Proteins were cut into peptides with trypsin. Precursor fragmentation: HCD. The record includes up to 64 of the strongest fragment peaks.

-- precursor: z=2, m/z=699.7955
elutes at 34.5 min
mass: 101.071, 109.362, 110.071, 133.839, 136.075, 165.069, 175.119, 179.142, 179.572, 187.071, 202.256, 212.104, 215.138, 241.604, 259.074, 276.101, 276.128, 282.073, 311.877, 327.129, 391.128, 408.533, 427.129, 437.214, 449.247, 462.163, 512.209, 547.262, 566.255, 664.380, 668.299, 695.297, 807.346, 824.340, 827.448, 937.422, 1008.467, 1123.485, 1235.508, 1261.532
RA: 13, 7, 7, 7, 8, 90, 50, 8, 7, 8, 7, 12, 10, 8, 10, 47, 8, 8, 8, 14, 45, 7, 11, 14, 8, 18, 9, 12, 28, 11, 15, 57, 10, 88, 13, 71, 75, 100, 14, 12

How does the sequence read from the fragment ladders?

The precursor ion at m/z 699.7955 carries charge 2+, so its neutral mass is 1397.576 Da.

y series (read from the C-terminus; start 19.018, water plus a proton):
y1 175.119: +156.101 = R
y3 437.214: +262.095 = perhaps D + F, or M + M (order unknown)
y4 566.255: +129.041 = E
y5 695.297: +129.042 = E
y6 824.340: +129.043 = E
y7 937.422: +113.082 = L/I
y8 1008.467: +71.045 = A
y9 1123.485: +115.018 = D
Subtract the last y ion from the whole peptide (MH+): 275.10 = perhaps M(+15.99) + Q (order unknown)

Starting from a proton (1.007), the b series reads from the N-terminus:
b2 276.101: +275.094 = perhaps M(+15.99) + Q (order unknown)
b3 391.128: +115.027 = D
b4 462.163: +71.035 = A

From these steps alone: <275.094>DALEEE<262.095>R. Mass does not tell L from I, so L stands for either.

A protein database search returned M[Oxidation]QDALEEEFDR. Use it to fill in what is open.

M[Oxidation]Q accounts for the 275.094 gap (calc. 275.094).
FD accounts for the 262.095 gap (calc. 262.095).
Peptide mass: 1397.577 Da (calculated).

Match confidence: 99%
Fragment annotation:
- 101.071: immonium Q
- 175.119: y1
- 187.071: DA internal
- 212.104: b2-CH4SO
- 259.074: b2-NH3
- 276.101: b2
- 327.129: b3-CH4SO
- 391.128: b3
- 437.214: y3
- 462.163: b4
- 566.255: y4
- 695.297: y5
- 824.340: y6
- 937.422: y7
- 1008.467: y8
- 1123.485: y9